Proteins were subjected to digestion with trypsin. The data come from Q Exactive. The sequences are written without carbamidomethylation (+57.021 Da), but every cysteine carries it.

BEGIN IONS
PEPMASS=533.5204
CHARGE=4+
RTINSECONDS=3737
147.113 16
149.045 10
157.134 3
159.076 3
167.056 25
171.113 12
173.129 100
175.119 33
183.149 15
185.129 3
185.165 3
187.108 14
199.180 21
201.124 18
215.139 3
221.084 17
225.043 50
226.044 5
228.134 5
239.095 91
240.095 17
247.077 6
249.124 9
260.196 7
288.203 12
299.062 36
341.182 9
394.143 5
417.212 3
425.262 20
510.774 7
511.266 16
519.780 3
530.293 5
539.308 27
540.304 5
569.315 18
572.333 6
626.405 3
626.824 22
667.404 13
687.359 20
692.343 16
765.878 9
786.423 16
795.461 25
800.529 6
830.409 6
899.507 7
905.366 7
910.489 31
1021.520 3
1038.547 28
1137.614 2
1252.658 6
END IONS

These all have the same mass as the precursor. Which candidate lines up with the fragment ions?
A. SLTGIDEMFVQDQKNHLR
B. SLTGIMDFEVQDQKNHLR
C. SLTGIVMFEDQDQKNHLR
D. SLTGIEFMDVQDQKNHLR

Choose D, SLTGIEFMDVQDQKNHLR.

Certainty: confident, 99%
Assignments:
- a2, 173.13
- y1, 175.12
- y7, 910.49
- y8, 1038.55
- y4, 539.31
- y6, 795.46
- y10(2+), 626.82
- y3, 425.26
- b2, 201.12
- y9(2+), 569.32
- y8-NH3(2+), 511.27
- y11(2+), 692.34
- y5, 667.40
- internal-GI, 171.11
- y2, 288.20
- y12(2+), 765.88
- b4-H2O, 341.18
- y8-H2O(2+), 510.77
- y10, 1252.66
- internal-MD, 247.08
- y13(2+), 830.41
- internal-VQ, 228.13
- internal-FMD, 394.14
- internal-LT, 215.14
- y8-NH3, 1021.52
- internal-TG, 159.08
- y8(2+), 519.78
- y9, 1137.61